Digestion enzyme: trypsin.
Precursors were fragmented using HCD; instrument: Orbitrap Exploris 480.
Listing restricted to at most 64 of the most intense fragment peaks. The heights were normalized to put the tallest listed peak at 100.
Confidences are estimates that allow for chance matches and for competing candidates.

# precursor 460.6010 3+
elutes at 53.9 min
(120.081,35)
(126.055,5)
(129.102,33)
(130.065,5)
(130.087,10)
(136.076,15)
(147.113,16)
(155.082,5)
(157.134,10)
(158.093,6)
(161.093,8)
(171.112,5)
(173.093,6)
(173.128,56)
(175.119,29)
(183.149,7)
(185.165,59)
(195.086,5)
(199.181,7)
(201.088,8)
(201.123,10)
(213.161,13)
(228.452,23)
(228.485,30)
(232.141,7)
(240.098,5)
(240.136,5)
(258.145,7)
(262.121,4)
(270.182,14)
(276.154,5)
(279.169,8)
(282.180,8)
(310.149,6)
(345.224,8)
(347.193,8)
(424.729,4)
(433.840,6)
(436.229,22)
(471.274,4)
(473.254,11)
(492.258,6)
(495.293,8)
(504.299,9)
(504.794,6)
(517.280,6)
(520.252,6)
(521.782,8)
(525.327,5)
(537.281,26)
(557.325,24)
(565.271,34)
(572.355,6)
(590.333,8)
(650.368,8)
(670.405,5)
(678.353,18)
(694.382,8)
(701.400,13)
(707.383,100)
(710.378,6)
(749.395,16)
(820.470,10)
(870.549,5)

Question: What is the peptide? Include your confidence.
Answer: SLTAHSLLPLAEK, 0.99

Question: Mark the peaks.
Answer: 147.113: y1; 276.154: y2; 347.193: y3; 557.325: y5; 279.169: y5(2+); 670.405: y6; 504.299: y9(2+); 590.333: y11(2+); 201.123: b2; 710.378: b7; 129.102: y1-18; 130.087: y1-17; 258.145: y2-18; 495.293: y9-18(2+); 492.258: b5-18; 173.128: a2; 282.180: int. PLA; 310.149: int. TAH

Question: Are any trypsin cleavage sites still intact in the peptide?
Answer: There are none.

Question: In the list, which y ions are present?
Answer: y1, y2, y3, y5, y6, y9 and y11.

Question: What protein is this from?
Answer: Ras GTPase-activating-like protein IQGAP3 (IQGAP3, Q86VI3), residues 1424 to 1436.